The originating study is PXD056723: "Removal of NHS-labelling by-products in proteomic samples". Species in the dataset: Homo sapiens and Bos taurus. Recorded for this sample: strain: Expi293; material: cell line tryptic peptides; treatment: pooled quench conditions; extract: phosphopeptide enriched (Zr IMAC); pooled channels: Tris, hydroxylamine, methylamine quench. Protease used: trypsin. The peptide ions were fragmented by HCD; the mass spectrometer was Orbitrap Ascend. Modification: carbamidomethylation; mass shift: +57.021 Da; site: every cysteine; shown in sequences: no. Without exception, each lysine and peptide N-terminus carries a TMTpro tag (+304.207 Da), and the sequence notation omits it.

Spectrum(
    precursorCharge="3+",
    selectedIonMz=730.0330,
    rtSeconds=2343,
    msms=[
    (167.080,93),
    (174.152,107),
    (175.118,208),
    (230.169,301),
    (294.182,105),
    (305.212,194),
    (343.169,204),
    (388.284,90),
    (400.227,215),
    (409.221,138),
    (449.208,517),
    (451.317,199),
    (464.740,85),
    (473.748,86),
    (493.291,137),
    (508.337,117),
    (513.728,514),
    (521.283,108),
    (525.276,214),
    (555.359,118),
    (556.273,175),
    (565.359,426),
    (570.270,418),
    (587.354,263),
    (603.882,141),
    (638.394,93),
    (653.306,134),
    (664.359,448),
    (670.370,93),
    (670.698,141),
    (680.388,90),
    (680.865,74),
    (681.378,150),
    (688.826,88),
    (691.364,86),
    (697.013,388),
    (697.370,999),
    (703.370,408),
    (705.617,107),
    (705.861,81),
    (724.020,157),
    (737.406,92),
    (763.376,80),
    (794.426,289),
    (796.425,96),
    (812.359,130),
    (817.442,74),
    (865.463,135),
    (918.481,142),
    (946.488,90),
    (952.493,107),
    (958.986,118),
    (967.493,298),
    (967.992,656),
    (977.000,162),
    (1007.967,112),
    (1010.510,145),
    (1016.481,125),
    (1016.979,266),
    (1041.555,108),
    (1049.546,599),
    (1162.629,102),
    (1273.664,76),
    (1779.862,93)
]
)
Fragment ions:
451.317  y1+ +K
508.337  y2+ +G
565.359  y3+ +G
680.388  y4+ +D
737.406  y5+ +G
794.426  y6+ +G
865.463  y7+ +A
952.493  y8+ +S
1049.546  y9+ +P
525.276  y9++
1162.629  y10+ +L
343.169  b3++ +GRS[+79.9663]
449.208  b5++ +PD
513.728  b6++ +E
570.270  b7++ +L
812.359  b13++
1273.664  y11-H2O+
587.354  b3-H3PO4+
294.182  b3-H3PO4++
464.740  b6-H3PO4++
1041.555  b7-H3PO4+
521.283  b7-H3PO4++
653.306  b9-H2O++
688.826  b10-H2O++
705.861  b12-H3PO4++
763.376  b13-H3PO4++
697.370  prec-H3PO4+++
724.020  prec-H2O+++
305.212  whole tag
Sequence: GRS[+79.9663]PDELPSAGGDGGK
Chance of being right: 0.99
Modifications: phosphorylation on S3
Calculated mass: 2187.0818 Da
Explained intensity: 52%
Backbone bonds with an ion: 12 of 15
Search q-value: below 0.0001